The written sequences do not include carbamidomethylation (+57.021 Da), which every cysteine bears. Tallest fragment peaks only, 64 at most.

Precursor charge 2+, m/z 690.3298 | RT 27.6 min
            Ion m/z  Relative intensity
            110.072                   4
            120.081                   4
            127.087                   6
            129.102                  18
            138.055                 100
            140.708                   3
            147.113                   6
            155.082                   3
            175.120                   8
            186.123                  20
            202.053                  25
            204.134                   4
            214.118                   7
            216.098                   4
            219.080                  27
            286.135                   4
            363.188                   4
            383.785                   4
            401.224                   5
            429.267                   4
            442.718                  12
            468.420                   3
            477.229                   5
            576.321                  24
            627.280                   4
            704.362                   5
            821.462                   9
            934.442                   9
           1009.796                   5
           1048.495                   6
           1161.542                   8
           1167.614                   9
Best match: AM[Oxidation]INTENLNSEK
P(correct): 0.99
Also possible: none close
Modifications: oxidation on M2
Elemental formula: C55H94N16O23S
Theoretical neutral mass: 1378.6398 Da
Precursor error: +3.8 ppm
Matched intensity: 23%
Bond coverage: 7 of 11
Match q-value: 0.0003
From protein: Tyrosine--tRNA ligase (tyrS, A0A0B7H1I0)
Position in protein: 378-389
Fragment matches:
- 219.080: b2
- 129.102: y1-H2O
- 934.442: y8
- 1048.495: y9
- 147.113: y1
- 704.362: y6
- 477.229: y4
- 363.188: y3
- 155.082: b2-CH4SO

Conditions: Sample details: material: cell pellet. Digestion enzyme: trypsin. Instrument used: Q Exactive.